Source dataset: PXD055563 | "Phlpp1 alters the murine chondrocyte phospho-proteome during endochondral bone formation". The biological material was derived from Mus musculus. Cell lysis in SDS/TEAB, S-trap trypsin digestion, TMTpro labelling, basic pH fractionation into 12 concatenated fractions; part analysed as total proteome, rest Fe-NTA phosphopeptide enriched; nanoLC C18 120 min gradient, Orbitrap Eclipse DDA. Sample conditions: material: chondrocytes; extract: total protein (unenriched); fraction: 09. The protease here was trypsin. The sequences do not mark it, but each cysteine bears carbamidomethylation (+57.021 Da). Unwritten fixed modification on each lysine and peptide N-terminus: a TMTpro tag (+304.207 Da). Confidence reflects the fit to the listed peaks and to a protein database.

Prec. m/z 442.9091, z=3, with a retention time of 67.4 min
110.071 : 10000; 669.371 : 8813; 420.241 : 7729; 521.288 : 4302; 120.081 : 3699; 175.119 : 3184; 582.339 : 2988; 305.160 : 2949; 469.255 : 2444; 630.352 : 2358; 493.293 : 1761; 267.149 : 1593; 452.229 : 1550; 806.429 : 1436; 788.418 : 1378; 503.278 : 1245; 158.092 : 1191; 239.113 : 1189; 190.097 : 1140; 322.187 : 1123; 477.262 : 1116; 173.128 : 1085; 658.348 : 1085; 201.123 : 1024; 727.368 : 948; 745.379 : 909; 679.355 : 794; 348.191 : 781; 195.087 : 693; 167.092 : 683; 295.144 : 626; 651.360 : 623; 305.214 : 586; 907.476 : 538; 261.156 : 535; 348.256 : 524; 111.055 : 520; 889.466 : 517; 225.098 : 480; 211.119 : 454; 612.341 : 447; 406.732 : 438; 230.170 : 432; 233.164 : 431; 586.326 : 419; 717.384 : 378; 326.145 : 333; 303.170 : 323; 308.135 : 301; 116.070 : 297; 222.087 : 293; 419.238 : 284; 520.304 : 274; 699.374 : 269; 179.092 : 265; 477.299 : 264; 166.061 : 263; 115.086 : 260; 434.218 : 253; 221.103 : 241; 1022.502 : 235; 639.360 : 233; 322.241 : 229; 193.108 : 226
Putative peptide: DTHSLFFR, confident
PTMs: only the fixed ones
Calculated monoisotopic mass: 1325.7053 Da
Precursor mass error: +0.1 ppm
Backbone bonds with an ion: 7 of 7
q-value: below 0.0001
Protein: Dolichyl-diphosphooligosaccharide--protein glycosyltransferase 48 kDa subunit (Ddost, O54734)
Location: 43-50
Protein's organism: Mus musculus
Observed mass: 1325.705 Da
Identified fragments: 110.07 -> immonium H | 120.08 -> immonium F | 158.09 -> y1-NH3 | 173.13 -> SL-CO internal | 175.12 -> y1 | 201.12 -> SL internal | 211.12 -> TH-CO internal | 221.10 -> TH-H2O internal | 225.10 -> HS internal | 239.11 -> TH internal | 267.15 -> FF-CO internal | 295.14 -> FF internal | 305.16 -> y2-NH3 | 305.21 -> whole tag | 308.14 -> THS-H2O internal | 322.19 -> y2 | 326.15 -> THS internal | 348.19 -> SLF internal | 420.24 -> b1 | 452.23 -> y3-NH3 | 469.26 -> y3 | 493.29 -> a2 | 521.29 -> b2 | 582.34 -> y4 | 630.35 -> a3 | 651.36 -> y5-H2O | 658.35 -> b3 | 669.37 -> y5 | 717.38 -> a4 | 727.37 -> b4-H2O | 745.38 -> b4 | 788.42 -> y6-H2O | 806.43 -> y6 | 889.47 -> y7-H2O | 907.48 -> y7